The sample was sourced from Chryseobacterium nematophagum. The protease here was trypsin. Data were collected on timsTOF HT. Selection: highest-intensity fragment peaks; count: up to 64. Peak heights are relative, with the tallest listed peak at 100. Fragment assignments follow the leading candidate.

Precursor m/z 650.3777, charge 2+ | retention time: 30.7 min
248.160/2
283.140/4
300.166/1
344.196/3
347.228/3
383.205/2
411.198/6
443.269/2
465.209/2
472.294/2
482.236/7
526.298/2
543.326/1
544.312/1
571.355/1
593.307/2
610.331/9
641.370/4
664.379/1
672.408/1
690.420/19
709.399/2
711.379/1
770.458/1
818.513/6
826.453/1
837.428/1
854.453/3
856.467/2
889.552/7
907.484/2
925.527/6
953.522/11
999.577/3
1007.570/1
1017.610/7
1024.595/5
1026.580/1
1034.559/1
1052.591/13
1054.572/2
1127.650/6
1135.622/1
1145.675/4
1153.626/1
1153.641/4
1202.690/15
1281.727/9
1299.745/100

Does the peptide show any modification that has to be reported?
Nope.

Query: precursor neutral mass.
First m/z − 1.00728, then × 2: 1298.741 Da.

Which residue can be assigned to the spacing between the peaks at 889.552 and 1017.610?
Peak-to-peak difference 128.058; matches glutamine (Q), residue mass 128.059.

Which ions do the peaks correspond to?
248.160 = y2 +TK, 347.228 = y3 +V, 690.420 = y6 +PFV, 818.513 = y7 +K, 889.552 = y8 +A, 1017.610 = y9 +Q, 1145.675 = y10 +Q, 1202.690 = y11 +G, 283.140 = b3 +PGQ, 411.198 = b4 +Q, 482.236 = b5 +A, 610.331 = b6 +K, 854.453 = b8 +PF, 953.522 = b9 +V, 1052.591 = b10 +V, 1153.641 = b11 +T, 672.408 = y6-H2O, 1127.650 = y10-H2O, 465.209 = b5-NH3, 593.307 = b6-NH3, 837.428 = b8-NH3, 1135.622 = b11-H2O, 383.205 = a4, 826.453 = a8, 925.527 = a9, 1024.595 = a10, 641.370 = precursor-H2O++, 1299.745 = precursor, 344.196 = PFV internal, 443.269 = PFVV internal, 472.294 = KPFV internal, 544.312 = PFVVT internal

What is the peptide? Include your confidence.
{"PGQQAKPFVVTK": "secure, 99%"}

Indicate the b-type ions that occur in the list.
b3, b4, b5, b6, b8, b9, b10 and b11.